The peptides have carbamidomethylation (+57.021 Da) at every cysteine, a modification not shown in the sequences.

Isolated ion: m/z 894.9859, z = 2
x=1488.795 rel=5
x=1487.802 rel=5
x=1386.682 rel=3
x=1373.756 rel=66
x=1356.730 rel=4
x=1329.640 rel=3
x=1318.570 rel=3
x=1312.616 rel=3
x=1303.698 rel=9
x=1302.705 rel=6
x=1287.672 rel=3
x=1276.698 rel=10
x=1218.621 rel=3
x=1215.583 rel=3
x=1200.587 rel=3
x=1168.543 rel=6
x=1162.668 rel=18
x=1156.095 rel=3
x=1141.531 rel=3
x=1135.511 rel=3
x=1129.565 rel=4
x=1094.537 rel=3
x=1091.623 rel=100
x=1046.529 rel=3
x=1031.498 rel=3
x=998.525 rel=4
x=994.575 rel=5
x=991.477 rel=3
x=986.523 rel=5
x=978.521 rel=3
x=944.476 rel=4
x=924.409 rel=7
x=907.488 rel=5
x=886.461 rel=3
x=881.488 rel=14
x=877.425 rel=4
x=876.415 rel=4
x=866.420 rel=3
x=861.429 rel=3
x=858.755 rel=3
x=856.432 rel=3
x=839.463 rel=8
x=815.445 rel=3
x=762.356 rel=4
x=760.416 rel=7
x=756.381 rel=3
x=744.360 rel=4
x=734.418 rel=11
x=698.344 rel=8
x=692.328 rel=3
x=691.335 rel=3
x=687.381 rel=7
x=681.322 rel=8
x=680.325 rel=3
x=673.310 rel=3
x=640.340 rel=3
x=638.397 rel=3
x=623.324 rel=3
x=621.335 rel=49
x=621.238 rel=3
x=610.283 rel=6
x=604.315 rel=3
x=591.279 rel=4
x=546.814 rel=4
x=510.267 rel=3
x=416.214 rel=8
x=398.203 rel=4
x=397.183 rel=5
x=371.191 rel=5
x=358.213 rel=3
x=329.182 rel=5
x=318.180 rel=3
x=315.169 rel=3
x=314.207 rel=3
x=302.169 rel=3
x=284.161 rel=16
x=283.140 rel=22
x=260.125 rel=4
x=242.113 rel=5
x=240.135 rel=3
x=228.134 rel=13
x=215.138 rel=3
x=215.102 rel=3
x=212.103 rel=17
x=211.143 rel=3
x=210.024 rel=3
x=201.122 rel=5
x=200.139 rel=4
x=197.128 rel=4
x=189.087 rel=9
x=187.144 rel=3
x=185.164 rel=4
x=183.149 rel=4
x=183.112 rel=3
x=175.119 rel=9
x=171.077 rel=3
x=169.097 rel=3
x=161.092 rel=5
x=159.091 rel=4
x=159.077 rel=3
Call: STLNPNAPLFIPSYVR - 0.99
Mods: none
Chemical formula: C83H129N21O23
Mass error: +0.1 ppm
Intensity explained: 67%
From protein: Protein EARLY RESPONSIVE TO DEHYDRATION 15 isoform X1 (LOC104249602, A0A1U7YYY6)
Residues: 9-24
Neutral mass: 1787.957 Da
Residues the ladder does not order: S1-T2, P12-V15
Fragment annotation:
a2 161.092
AP internal 169.097
b2-18 171.077
y1 175.119
PL-28 internal 183.149
TL-28 internal 187.144
b2 189.087
TL-18 internal 197.128
LN-28 internal 200.139
PL internal 211.143
NP internal 212.103
TL internal 215.138
LN internal 228.134
PNA internal 283.140
b3-18 284.161
b3 302.169
TLN internal 329.182
PLF internal 358.213
NPNA internal 397.183
b4-18 398.203
b4 416.214
b6-17 610.283
y5 621.335
PNAPLF internal 640.340
b7-17 681.322
y12^2+ 687.381
b7 698.344
y6 734.418
y7 881.488
y8 994.575
y9 1091.623
y10 1162.668
y11 1276.698
y12-17 1356.730
y12 1373.756
y13 1487.802
y13 isotope 1488.795

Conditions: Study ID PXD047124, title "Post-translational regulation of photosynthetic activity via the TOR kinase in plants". The biological material was derived from Nicotiana benthamiana. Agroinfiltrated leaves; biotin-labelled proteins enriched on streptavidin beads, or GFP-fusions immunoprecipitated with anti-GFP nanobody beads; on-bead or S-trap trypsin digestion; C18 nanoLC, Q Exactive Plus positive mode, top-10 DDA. The sample: material: leaf; treatment: biotin labelling; extract: streptavidin enrichment of biotinylated proteins. Peptides were generated by digestion with trypsin. The method of fragmentation was HCD.